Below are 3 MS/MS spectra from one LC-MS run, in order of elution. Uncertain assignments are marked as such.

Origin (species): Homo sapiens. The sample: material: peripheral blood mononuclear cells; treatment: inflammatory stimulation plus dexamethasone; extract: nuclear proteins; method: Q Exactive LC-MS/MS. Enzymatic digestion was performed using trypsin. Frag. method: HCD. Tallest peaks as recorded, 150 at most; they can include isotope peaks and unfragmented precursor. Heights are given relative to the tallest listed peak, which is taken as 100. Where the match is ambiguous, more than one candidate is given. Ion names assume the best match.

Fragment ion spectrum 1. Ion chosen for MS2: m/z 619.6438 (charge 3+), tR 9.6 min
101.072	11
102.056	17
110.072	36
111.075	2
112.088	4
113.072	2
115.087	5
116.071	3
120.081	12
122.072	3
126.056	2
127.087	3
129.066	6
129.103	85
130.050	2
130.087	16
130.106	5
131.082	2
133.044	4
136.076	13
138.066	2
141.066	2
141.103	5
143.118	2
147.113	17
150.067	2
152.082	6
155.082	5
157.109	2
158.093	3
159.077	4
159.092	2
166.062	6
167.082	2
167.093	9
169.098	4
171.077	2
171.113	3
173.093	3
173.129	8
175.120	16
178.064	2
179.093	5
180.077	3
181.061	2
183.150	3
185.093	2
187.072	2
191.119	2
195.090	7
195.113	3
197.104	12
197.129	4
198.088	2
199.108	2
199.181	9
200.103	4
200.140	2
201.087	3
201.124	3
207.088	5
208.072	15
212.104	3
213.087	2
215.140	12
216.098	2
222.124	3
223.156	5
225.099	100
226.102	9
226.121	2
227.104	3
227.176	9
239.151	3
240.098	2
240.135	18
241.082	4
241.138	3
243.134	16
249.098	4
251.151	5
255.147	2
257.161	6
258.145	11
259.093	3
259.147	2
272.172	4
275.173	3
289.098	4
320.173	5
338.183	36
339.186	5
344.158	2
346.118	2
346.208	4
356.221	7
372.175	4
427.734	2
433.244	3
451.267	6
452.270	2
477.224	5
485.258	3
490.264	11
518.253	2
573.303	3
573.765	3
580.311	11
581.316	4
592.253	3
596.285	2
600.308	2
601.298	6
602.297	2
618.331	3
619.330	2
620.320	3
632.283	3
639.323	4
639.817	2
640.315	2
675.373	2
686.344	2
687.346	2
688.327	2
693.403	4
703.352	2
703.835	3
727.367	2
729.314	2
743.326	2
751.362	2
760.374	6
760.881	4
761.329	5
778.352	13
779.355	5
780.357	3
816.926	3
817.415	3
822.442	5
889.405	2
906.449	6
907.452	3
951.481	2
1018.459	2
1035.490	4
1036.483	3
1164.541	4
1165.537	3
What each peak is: 147.113 -> y1, 275.173 -> y2, 346.208 -> y3, 433.244 -> y4, 490.264 -> y5, 778.352 -> y7, 906.449 -> y8, 1035.490 -> y9, 518.253 -> y9++, 1164.541 -> y10, 639.323 -> y11++, 703.835 -> y12++, 760.374 -> y13++, 816.926 -> y14++, 225.099 -> b2, 338.183 -> b3, 451.267 -> b4, 580.311 -> b5, 693.403 -> b6, 822.442 -> b7, 951.481 -> b8, 129.103 -> y1-H2O, 130.087 -> y1-NH3, 257.161 -> y2-H2O, 258.145 -> y2-NH3, 600.308 -> y6-H2O, 601.298 -> y6-NH3, 761.329 -> y7-NH3, 1018.459 -> y9-NH3, 573.765 -> y10-H2O++, 751.362 -> y13-H2O++, 207.088 -> b2-H2O, 320.173 -> b3-H2O, 197.104 -> a2, 131.082 -> SA-CO internal, 141.066 -> SA-H2O internal, 159.077 -> SA internal, 198.088 -> GSA-H2O internal, 199.181 -> IL-CO internal, 200.103 -> AQ internal, 215.140 -> LE-CO internal, 216.098 -> GSA internal, 223.156 -> HI-CO internal, 227.176 -> IL internal, 241.082 -> EE-H2O internal, 243.134 -> LE internal, 251.151 -> HI internal, 259.093 -> EE internal, 289.098 -> C[Carbamidomethyl]Q internal, 344.158 -> QGSA internal, 346.118 -> C[Carbamidomethyl]QG internal, 356.221 -> ILE internal, 372.175 -> ELE internal, 101.072 -> Imm-Q, 102.056 -> Imm-E, 110.072 -> Imm-H, 133.044 -> Imm-C(cam), 111.075 -> Imm-H iso1, 130.106 -> y1-H2O iso1, 226.102 -> b2 iso1, 227.104 -> b2 iso2, 259.147 -> y2-NH3 iso1, 339.186 -> b3 iso1, 452.270 -> b4 iso1, 581.316 -> b5 iso1, 602.297 -> y6-NH3 iso1, 760.881 -> y13++ iso1, 779.355 -> y7 iso1, 780.357 -> y7 iso2, 907.452 -> y8 iso1, 1165.537 -> y10 iso1
Peptide: SHILELEEKC[Carbamidomethyl]QGSAQK (confidence 99%)
Backbone bonds with an ion: 13 of 15
Measured neutral mass: 1855.910 Da
Residues the ladder does not order: S1-H2, C10-Q11

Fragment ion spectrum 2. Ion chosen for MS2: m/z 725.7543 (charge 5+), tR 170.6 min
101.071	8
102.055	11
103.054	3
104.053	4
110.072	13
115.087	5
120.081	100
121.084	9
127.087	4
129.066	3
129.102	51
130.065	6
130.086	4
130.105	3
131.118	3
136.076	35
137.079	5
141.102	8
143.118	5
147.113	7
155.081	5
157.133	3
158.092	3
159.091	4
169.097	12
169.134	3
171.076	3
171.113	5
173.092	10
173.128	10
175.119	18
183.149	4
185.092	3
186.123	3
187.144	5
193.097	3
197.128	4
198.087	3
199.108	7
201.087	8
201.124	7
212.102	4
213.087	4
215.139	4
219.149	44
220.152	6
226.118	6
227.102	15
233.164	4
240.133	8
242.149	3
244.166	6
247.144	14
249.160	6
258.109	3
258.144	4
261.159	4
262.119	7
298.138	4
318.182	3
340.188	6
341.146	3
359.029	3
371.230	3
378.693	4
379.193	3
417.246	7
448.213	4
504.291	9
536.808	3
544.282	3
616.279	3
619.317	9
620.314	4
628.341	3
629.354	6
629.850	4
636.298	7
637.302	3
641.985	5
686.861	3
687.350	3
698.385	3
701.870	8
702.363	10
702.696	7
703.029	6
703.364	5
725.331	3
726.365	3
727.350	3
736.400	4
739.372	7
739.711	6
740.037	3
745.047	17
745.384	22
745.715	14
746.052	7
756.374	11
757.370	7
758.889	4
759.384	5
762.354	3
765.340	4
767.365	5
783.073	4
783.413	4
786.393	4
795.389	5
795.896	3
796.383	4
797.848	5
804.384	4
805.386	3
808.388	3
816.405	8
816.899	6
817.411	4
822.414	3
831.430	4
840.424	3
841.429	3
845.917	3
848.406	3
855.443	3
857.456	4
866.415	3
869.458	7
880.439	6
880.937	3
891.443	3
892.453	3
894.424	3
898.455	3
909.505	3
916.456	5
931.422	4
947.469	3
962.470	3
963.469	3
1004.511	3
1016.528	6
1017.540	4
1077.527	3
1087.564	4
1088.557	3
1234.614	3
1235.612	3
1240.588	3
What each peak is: 175.119 -> y1, 504.291 -> y4, 619.317 -> y5, 756.374 -> y6, 378.693 -> y6++, 869.458 -> y7, 1016.528 -> y8, 1087.564 -> y9, 544.282 -> y9++, 701.870 -> y12++, 758.889 -> y13++, 816.405 -> y14++, 880.439 -> y15++, 247.144 -> b2, 318.182 -> b3, 158.092 -> y1-NH3, 219.149 -> a2, 127.087 -> GP-CO internal, 141.102 -> PA-CO internal, 143.118 -> VA-CO internal, 155.081 -> GP internal, 169.097 -> PA internal, 171.113 -> VA internal, 173.092 -> AE-CO internal, 199.108 -> PE-CO internal, 201.087 -> AE internal, 212.102 -> NP internal, 227.102 -> PE internal, 233.164 -> FL-CO internal, 240.133 -> EK-H2O internal, 258.109 -> AEG internal, 258.144 -> EK internal, 261.159 -> FL internal, 340.188 -> PEL internal, 341.146 -> EGGP internal, 371.230 -> LEK internal, 102.055 -> Imm-E, 104.053 -> Imm-M, 110.072 -> Imm-H, 120.081 -> Imm-F, 136.076 -> Imm-Y, 121.084 -> Imm-F iso1, 137.079 -> Imm-Y iso1, 220.152 -> a2 iso1, 379.193 -> y6++ iso1, 759.384 -> y13++ iso1, 880.937 -> y15++ iso1, 1017.540 -> y8 iso1
Peptide: FVAEGGPELEKVAMEDYKDNPAFAFLHDKNSR (confidence 90%)
Backbone bonds with an ion: 13 of 31
Measured neutral mass: 3623.735 Da
Residues the ladder does not order: F1-V2, E4-Y17, P21-F23, K29-S31

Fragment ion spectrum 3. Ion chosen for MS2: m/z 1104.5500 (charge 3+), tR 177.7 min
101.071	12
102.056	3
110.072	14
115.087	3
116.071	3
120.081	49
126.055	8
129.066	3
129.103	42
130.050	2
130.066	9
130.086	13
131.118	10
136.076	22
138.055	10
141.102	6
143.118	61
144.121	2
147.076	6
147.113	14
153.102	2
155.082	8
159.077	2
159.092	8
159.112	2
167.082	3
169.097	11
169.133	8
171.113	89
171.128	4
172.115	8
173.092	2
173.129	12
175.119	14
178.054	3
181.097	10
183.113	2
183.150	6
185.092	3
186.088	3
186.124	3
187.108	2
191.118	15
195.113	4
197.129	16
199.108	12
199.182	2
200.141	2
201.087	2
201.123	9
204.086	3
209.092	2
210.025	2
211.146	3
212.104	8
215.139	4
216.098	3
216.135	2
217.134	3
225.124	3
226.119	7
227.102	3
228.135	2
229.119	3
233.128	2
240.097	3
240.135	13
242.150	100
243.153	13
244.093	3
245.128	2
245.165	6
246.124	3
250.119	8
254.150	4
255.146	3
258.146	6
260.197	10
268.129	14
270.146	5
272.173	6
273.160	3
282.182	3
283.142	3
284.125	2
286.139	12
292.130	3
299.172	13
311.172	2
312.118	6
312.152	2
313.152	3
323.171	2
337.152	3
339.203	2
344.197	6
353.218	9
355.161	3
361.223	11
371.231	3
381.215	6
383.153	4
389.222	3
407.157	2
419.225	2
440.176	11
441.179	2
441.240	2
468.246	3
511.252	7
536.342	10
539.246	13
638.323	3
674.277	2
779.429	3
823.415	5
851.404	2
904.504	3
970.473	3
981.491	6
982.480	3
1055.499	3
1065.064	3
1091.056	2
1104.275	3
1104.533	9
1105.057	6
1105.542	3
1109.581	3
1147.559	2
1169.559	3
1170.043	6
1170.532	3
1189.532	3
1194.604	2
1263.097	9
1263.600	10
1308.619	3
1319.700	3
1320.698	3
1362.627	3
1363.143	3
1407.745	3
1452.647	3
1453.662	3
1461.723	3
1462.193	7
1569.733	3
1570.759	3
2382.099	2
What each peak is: 147.113 -> y1, 260.197 -> y2, 536.342 -> y4, 779.429 -> y6, 981.491 -> y8, 1109.581 -> y9, 1319.700 -> y11, 1055.499 -> y17++, 1170.043 -> y19++, 1263.097 -> y21++, 1462.193 -> y25++, 171.113 -> b2, 242.150 -> b3, 389.222 -> b4, 1362.627 -> b13, 1461.723 -> b14, 129.103 -> y1-H2O, 130.086 -> y1-NH3, 381.215 -> y6-H2O++, 1453.662 -> y25-NH3++, 153.102 -> b2-H2O, 143.118 -> a2, 361.223 -> a4, 1104.533 -> parent+++, 159.112 -> SV-CO internal, 167.082 -> SP-H2O internal, 169.097 -> SV-H2O internal, 173.129 -> SI-CO internal, 181.097 -> PT-H2O internal, 183.113 -> SI-H2O internal, 183.150 -> PL-CO internal, 185.092 -> SP internal, 187.108 -> SV internal, 199.108 -> PT internal, 201.123 -> SI internal, 211.146 -> PL internal, 216.098 -> DQ-CO internal, 216.135 -> KS internal, 217.134 -> FP-CO internal, 244.093 -> DQ internal, 245.128 -> FP internal, 268.129 -> PTS-H2O internal, 286.139 -> PTS internal, 407.157 -> QDY internal, 101.071 -> Imm-Q, 110.072 -> Imm-H, 120.081 -> Imm-F, 136.076 -> Imm-Y, 144.121 -> a2 iso1, 172.115 -> b2 iso1, 243.153 -> b3 iso1, 1263.600 -> y21++ iso1, 1320.698 -> y11 iso1
Peptide: GIAFPTSISVNN[Deamidated]C[Carbamidomethyl]VC[Carbamidomethyl]HFSPLKSDQDYILK (confidence 35%); alternatively GIAFPTSISVN[Deamidated]NC[Carbamidomethyl]VC[Carbamidomethyl]HFSPLKSDQDYILK (confidence 30%); alternatively GIAFPTSISVNNC[Carbamidomethyl]VC[Carbamidomethyl]HFSPLKSDQDYILK via the M+1 peak (confidence 20%)
Measured neutral mass: 3310.628 Da